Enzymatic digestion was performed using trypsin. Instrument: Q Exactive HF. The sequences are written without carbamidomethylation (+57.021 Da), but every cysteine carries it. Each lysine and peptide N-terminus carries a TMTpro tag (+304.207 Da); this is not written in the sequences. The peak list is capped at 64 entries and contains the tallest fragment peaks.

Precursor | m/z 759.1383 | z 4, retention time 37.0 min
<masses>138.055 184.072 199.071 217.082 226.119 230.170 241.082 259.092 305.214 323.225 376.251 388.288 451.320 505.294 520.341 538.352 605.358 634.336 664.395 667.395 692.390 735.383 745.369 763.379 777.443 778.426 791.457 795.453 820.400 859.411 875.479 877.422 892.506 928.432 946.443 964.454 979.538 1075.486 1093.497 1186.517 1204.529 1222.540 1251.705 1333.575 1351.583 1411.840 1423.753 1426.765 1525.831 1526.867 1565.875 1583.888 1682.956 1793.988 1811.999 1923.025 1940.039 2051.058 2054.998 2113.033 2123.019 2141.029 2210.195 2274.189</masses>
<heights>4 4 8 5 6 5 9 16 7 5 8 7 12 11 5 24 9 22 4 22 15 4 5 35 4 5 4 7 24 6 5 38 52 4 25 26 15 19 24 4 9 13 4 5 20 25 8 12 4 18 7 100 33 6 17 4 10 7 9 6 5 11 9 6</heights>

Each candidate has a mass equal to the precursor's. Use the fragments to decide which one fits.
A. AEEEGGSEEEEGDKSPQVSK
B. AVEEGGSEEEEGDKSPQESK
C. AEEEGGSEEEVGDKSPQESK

C fits best. b and y ions matched to peaks: 14 for A, 11 for B and 22 for C.

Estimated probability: 99%
Explained peaks: 199.071 [internal-SE-H2O] | 217.082 [internal-SE] | 226.119 [internal-PQ] | 241.082 [internal-EE-H2O] | 259.092 [internal-EE] | 305.214 [whole tag] | 376.251 [b(1)] | 451.320 [y(1)] | 505.294 [b(2)] | 520.341 [y(2)-H2O] | 538.352 [y(2)] | 605.358 [internal-GDK] | 634.336 [b(3)] | 667.395 [y(3)] | 692.390 [internal-GDKS] | 735.383 [a(4)] | 745.369 [b(4)-H2O] | 763.379 [b(4)] | 777.443 [y(4)-H2O] | 778.426 [y(4)-NH3] | 795.453 [y(4)] | 820.400 [b(5)] | 859.411 [b(6)-H2O] | 875.479 [y(5)-NH3] | 877.422 [b(6)] | 892.506 [y(5)] | 946.443 [b(7)-H2O] | 964.454 [b(7)] | 979.538 [y(6)] | 1075.486 [b(8)-H2O] | 1093.497 [b(8)] | 1204.529 [b(9)-H2O] | 1222.540 [b(9)] | 1333.575 [b(10)-H2O] | 1351.583 [b(10)] | 1411.840 [y(7)] | 1526.867 [y(8)] | 1565.875 [y(9)-H2O] | 1583.888 [y(9)] | 1682.956 [y(10)] | 1793.988 [y(11)-H2O] | 1811.999 [y(11)] | 1923.025 [y(12)-H2O] | 2054.998 [b(14)]